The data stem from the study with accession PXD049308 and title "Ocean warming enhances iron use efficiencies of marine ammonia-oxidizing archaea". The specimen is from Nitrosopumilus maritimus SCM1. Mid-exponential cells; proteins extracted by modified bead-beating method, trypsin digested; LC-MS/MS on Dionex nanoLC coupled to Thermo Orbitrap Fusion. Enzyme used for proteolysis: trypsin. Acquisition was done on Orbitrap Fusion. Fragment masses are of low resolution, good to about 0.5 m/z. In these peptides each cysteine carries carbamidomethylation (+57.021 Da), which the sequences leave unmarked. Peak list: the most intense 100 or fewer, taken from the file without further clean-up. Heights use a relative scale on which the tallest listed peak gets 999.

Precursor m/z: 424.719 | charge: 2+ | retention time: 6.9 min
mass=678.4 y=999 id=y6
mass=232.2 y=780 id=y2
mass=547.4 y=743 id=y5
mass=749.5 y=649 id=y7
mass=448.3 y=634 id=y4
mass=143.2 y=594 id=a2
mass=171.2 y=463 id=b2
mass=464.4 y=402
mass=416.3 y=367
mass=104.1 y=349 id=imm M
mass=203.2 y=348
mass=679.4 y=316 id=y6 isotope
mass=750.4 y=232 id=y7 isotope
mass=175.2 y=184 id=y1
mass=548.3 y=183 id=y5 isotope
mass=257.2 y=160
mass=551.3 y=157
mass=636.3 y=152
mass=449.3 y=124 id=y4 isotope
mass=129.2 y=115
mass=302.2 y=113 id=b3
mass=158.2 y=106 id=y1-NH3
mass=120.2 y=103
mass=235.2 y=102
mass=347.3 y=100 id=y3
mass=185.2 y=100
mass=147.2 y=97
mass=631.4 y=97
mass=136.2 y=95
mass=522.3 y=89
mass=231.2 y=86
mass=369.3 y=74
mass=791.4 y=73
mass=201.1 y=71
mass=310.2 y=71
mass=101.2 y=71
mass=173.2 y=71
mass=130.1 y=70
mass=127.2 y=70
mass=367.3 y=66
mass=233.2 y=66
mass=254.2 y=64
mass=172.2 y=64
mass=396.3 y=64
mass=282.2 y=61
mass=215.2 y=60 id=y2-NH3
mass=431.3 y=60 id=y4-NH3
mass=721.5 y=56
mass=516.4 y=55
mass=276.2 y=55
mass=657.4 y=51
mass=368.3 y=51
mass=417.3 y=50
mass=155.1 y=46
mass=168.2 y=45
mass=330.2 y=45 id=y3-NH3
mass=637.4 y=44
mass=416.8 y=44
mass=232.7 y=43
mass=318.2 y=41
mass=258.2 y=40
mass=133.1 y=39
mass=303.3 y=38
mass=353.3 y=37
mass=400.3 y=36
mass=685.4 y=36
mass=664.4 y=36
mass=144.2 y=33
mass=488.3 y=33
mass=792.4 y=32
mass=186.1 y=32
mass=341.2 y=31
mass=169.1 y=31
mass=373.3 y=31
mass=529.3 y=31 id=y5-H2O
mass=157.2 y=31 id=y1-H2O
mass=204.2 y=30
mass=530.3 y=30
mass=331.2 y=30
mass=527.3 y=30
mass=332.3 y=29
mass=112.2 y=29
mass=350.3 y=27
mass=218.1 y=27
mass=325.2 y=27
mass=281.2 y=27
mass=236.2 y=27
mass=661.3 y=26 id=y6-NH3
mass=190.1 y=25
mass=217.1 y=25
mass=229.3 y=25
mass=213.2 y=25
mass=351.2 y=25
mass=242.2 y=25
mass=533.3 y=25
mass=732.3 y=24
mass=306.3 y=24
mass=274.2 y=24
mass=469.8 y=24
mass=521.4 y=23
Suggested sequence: VAMVTDGR
ID confidence: confident
Modified residues: none; Chemical formula: C34H61N11O12S; Calculated monoisotopic mass: 847.4222 Da; Share of listed intensity explained: 57%; Bond coverage: 7 of 7; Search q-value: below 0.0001; Species: Nitrosopumilus maritimus; Neutral mass: 847.423 Da